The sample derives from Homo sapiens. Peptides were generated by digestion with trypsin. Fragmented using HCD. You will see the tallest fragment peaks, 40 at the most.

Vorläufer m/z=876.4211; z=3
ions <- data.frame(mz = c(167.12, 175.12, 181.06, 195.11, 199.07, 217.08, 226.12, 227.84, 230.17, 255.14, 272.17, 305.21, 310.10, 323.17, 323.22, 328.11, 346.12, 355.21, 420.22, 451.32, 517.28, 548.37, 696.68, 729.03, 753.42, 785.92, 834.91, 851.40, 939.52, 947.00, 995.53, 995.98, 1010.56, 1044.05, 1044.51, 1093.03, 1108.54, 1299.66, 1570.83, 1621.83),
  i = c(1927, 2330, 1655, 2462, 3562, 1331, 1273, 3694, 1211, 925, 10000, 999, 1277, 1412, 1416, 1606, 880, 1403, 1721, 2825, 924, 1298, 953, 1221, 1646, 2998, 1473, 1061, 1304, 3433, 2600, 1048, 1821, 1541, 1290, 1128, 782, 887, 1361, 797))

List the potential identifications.
[Acetyl]-SSEPPPPPQPPTHQASVGLLDT[Phospho]PR
ID confidence: 0.99

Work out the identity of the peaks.
175.12 y_1; 272.17 y_2; 851.40 y_7; 1108.54 y_10; 834.91 y_15++; 995.98 y_18++; 1044.51 y_19++; 1093.03 y_20++; 217.08 b_2; 346.12 b_3; 255.14 y_2-NH3; 355.21 y_3-H3PO4; 753.42 y_7-H3PO4; 939.52 y_9-H3PO4; 1010.56 y_10-H3PO4; 1570.83 y_15-H3PO4; 785.92 y_15-H3PO4++; 947.00 y_18-H3PO4++; 995.53 y_19-H3PO4++; 1044.05 y_20-H3PO4++; 199.07 b_2-H2O; 328.11 b_3-H2O; 167.12 int PP-CO; 195.11 int PP; 226.12 int PQ; 323.17 int PPQ; 420.22 int PPPQ; 517.28 int PPPPQ

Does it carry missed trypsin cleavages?
Missed sites: 0.

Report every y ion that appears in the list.
y1, y2, y7, y10, y15, y18, y19 and y20.